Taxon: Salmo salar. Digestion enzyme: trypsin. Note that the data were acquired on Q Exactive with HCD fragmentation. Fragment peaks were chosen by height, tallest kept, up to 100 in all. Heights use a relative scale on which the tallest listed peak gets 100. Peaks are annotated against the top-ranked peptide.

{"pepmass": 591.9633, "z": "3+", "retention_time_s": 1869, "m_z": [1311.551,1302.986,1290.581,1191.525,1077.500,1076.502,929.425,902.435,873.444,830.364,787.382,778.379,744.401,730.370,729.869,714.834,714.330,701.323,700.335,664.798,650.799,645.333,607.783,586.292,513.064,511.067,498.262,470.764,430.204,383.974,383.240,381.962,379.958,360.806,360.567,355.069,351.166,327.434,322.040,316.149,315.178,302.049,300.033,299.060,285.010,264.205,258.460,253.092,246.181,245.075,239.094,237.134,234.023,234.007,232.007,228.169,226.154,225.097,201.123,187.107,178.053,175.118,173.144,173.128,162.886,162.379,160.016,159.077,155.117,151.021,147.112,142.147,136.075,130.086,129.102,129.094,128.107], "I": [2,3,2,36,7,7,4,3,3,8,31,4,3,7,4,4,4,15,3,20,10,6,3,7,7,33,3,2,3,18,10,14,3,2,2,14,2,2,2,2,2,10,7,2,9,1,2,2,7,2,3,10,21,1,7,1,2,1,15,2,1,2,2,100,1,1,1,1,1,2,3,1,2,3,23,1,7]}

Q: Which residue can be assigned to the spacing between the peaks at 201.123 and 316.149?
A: Between the peaks lies a gap of 115.026, matching aspartate (D), for which the residue mass is 115.027.

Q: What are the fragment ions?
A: 129.102 is y1-H2O, 130.086 is y1-NH3, 147.112 is y1, 173.128 is a2, 201.123 is b2, 228.169 is y2-H2O, 246.181 is y2, 315.178 is int. ASR, 316.149 is b3, 383.240 is y3, 430.204 is int. DASR, 498.262 is y4, 586.292 is precursor-NH3+++, 645.333 is y5, 729.869 is y13++, 744.401 is y6, 778.379 is y14-H2O++, 787.382 is y14++, 873.444 is y7

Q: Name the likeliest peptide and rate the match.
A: TVDASRGVDEVFDHVK
ID confidence: high, 99%

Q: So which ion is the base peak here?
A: m/z 173.128, ion a2, the first 2 residues (TV), charge 1+, minus CO.

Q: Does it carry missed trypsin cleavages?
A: 1 left uncut: after R6.